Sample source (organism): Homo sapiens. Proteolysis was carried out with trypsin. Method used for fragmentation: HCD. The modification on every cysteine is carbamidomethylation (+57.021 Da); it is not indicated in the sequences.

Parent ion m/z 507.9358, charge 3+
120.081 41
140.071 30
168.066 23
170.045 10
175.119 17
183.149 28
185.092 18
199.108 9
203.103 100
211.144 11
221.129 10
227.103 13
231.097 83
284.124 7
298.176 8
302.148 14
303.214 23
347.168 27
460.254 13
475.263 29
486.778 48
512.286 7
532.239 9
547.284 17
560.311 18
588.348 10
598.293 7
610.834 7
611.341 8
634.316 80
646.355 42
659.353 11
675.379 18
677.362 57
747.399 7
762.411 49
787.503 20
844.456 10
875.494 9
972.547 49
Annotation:
203.103: a2
231.097: b2
762.411: y7
972.547: y9
486.778: y9 2+
646.355: y12 2+
120.081: imm. F
475.263: y4
183.149: internal PI-CO
303.214: y2
560.311: y10 2+
675.379: y6
211.144: internal PI
588.348: y5
875.494: y8
532.239: b5-H2O
611.341: y11 2+ isotope
298.176: internal PIS
284.124: b3-H2O
610.834: y11 2+
Possible peptides:
  TQ[+0.9840]ATFPISSLGDRK - confident
From protein: Protein 4.2 (EPB42, P16452)
Stretches of unproven order: T1-Q2, G11-D12, R13-K14